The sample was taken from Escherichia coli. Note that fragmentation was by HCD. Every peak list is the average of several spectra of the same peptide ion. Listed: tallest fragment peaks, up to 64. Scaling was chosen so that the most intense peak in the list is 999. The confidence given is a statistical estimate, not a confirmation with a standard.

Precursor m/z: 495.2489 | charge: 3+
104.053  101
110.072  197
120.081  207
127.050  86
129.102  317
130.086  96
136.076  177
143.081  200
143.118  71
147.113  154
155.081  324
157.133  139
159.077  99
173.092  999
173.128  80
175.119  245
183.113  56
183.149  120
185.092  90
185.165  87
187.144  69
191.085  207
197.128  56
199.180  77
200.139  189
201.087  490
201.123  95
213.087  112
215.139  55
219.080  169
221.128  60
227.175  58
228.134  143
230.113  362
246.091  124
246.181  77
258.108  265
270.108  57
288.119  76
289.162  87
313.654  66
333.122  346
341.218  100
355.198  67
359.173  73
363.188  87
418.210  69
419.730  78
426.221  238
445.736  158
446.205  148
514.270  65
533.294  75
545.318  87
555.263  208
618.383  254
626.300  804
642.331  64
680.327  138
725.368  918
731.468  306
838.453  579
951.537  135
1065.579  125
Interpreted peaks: 175.119 [y1] | 289.162 [y2] | 426.221 [y3] | 555.263 [y4] | 626.300 [y5] | 313.654 [y5 2+] | 725.368 [y6] | 363.188 [y6 2+] | 838.453 [y7] | 419.730 [y7 2+] | 951.537 [y8] | 1065.579 [y9] | 533.294 [y9 2+] | 642.331 [y11 2+] | 201.087 [b2] | 288.119 [b3] | 270.108 [b3-H2O] | 173.092 [a2] | 191.085 [internal SM-CO] | 199.180 [internal LL-CO] | 200.139 [internal NL-CO] | 219.080 [internal SM] | 227.175 [internal LL] | 228.134 [internal NL] | 246.091 [internal MN] | 333.122 [internal SMN] | 341.218 [internal NLL] | 359.173 [internal MNL] | 446.205 [internal SMNL] | 104.053 [imm M] | 110.072 [imm H]
Leading candidate: AESMNLLVAEHNR - 99%
Chemical formula: C61H102N20O21S
Monoisotopic mass: 1482.7249 Da
Matched intensity: 61%
Bonds covered: 11 of 12
Protein: O-antigen ligase (waaL, P27243)
Organism: Escherichia coli
Residues the ladder does not order: A1-E2